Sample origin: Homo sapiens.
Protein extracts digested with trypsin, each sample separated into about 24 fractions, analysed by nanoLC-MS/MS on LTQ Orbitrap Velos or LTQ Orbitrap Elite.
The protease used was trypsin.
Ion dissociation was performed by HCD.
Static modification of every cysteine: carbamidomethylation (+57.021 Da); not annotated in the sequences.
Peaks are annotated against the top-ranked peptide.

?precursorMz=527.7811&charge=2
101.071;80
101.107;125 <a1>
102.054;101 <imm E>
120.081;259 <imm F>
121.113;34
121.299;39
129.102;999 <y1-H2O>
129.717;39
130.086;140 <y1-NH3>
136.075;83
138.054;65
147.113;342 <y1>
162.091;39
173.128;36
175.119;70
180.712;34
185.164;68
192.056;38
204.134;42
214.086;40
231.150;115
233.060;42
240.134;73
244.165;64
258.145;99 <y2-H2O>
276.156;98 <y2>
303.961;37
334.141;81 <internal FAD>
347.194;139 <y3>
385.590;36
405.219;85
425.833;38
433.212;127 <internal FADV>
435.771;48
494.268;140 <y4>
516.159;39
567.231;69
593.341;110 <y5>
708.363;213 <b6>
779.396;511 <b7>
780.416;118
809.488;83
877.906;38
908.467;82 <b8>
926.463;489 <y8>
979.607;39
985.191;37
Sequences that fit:
1. KFADVFAEK [99%]
Modified residues: none
Formula: C50H75N11O14
Calculated mass: 1053.5495 Da
Precursor mass error: -1.8 ppm
Explained intensity: 71%
Bond coverage: 6 of 8
Source protein: Alpha-methylacyl-CoA racemase (AMACR, Q9UHK6)